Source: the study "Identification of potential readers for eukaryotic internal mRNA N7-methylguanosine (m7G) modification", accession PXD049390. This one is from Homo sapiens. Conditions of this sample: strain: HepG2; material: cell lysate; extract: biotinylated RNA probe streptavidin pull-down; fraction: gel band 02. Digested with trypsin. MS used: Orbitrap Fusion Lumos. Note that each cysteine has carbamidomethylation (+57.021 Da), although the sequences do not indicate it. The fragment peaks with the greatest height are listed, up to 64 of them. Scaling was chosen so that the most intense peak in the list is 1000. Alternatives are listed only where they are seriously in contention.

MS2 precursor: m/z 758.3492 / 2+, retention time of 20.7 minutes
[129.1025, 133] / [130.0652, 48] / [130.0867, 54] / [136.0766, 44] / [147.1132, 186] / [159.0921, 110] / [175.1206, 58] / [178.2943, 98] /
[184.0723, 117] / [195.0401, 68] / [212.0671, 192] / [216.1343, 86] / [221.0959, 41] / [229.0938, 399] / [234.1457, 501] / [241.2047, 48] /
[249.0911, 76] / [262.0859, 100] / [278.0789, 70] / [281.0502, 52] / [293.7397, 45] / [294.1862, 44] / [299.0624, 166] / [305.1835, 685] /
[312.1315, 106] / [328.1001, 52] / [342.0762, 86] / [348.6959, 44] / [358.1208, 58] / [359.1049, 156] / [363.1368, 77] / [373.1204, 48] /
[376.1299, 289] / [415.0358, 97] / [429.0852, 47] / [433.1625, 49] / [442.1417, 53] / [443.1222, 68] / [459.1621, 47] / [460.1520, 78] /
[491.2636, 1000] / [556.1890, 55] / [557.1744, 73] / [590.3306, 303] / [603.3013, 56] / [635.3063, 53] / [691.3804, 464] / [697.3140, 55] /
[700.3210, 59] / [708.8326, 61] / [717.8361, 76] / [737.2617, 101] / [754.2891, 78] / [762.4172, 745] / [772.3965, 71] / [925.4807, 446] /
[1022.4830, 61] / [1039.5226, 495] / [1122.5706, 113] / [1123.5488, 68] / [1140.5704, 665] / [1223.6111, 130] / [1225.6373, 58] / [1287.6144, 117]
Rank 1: NNM[+15.9949]TNYATVWASK (confidence 0.99)
Modified residues: oxidation on M3
Theoretical neutral mass: 1514.6824 Da
Precursor mass error: +1.0 ppm
Intensity explained: 80%
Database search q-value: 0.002
Protein: ATP-dependent RNA helicase A (DHX9, Q08211)
Location: 743-755
Observed mass: 1514.684 Da
Cleavage: one end was not made by the enzyme
Order taken from the database: none
What each peak is: y1-H2O at 129.1025, y1-NH3 at 130.0867, immonium Y at 136.0766, y1 at 147.1132, immonium W at 159.0921, b2-NH3 at 212.0671, y2-H2O at 216.1343, internal M[+15.9949]T-CO at 221.0959, b2 at 229.0938, y2 at 234.1457, internal M[+15.9949]T at 249.0911, internal NM[+15.9949] at 262.0859, y3 at 305.1835, b3-CH4SO at 312.1315, b3-H2O at 358.1208, b3-NH3 at 359.1049, internal NM[+15.9949]T at 363.1368, b3 at 376.1299, b4-NH3 at 460.1520, y4 at 491.2636, y5 at 590.3306, y11-H2O^2+ at 635.3063, y6 at 691.3804, b6-NH3 at 737.2617, b6 at 754.2891, y7 at 762.4172, y8 at 925.4807, y9 at 1039.5226, y10-H2O at 1122.5706, y10-NH3 at 1123.5488, y10 at 1140.5704, y11-CH4SO at 1223.6111, y11 at 1287.6144